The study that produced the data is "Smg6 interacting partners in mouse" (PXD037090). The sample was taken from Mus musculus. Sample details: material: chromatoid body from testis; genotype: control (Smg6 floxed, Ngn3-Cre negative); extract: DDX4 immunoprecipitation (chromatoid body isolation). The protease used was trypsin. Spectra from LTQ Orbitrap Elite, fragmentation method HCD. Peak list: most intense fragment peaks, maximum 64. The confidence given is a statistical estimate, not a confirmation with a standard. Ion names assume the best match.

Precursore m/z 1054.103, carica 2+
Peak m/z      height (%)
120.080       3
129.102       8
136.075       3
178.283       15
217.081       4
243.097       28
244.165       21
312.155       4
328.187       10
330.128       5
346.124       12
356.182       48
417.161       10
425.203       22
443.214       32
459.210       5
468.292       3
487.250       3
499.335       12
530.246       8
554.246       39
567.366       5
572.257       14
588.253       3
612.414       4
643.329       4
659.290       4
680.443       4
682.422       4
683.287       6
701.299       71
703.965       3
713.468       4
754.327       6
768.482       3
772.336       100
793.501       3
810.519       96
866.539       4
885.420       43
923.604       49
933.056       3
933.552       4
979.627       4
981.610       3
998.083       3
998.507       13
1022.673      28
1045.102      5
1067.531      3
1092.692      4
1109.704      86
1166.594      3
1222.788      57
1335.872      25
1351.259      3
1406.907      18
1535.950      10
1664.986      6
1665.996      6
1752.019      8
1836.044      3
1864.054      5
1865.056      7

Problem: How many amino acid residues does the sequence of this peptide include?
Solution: 19 residues long.

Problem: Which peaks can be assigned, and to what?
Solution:
- y2, 244.17
- y4, 499.34
- y5, 612.41
- y6, 713.47
- y7, 810.52
- y8, 923.60
- y9, 1022.67
- y10, 1109.70
- y11, 1222.79
- y12, 1335.87
- y13, 1406.91
- y13^2, 703.97
- y14, 1535.95
- y14^2, 768.48
- y15, 1664.99
- y16, 1752.02
- y17^2, 933.06
- b2, 243.10
- b3, 356.18
- b4, 443.21
- b5, 572.26
- b6, 701.30
- b7, 772.34
- b8, 885.42
- b9, 998.51
- b17, 1864.05
- y1-18, 129.10
- y7-17, 793.50
- b4-18, 425.20
- b5-18, 554.25
- b6-18, 683.29
- b7-18, 754.33
- b10-18, 1067.53
- b11-18, 1166.59
- a3, 328.19
- a17, 1836.04
- parent-18^2, 1045.10
- int SE, 217.08
- int EEA, 330.13
- int SEE, 346.12
- int SEEA, 417.16
- int ELSE, 459.21
- int PTIR, 468.29
- y17^2+i, 933.55
- y15+i, 1666.00
- b17+i, 1865.06

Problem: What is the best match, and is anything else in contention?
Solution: {"[Acetyl]-AELSEEALLSVLPTIRVPK": 0.99}